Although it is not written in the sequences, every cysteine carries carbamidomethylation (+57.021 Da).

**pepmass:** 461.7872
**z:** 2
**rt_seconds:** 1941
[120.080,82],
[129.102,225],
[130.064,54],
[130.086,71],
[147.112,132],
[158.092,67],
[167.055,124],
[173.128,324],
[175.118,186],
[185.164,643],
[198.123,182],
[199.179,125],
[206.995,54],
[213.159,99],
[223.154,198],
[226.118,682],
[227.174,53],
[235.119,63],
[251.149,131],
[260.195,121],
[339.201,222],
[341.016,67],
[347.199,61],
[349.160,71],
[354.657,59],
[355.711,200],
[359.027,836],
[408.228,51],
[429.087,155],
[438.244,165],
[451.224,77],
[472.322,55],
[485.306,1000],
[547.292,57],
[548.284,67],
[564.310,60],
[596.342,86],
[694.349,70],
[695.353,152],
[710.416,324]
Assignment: VIPQPQIK
Posterior probability: 0.98
PTMs: none; Matched intensity: 44%; Bonds covered: 4 of 7; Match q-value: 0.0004; Protein: Gem (Nuclear organelle) associated protein 4 (Gemin4, Q6P6L6); Residues: 470-477; Species: Mus musculus; Order not shown by the fragments: V1-I2, P3-Q4, P5-Q6
Fragment matches: 485.306 y(4); 185.164 a(2); 710.416 y(6); 129.102 y(1)-H2O; 339.201 internal-IPQ; 355.711 y(6)^2+; 147.112 y(1); 260.195 y(2); 213.159 b(2); 596.342 y(5)-NH3; 130.086 y(1)-NH3; 347.199 y(6)-NH3^2+; 564.310 internal-PQPQI

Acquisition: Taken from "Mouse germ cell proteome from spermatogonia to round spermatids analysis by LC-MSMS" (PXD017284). Species of origin: Mus musculus. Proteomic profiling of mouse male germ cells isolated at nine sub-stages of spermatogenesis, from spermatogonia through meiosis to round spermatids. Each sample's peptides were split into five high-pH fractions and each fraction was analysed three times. Experimental condition: material: male germ cells; fraction: fraction 5. Enzyme: trypsin. Peptides were fragmented with HCD and the spectra were recorded on Q Exactive HF.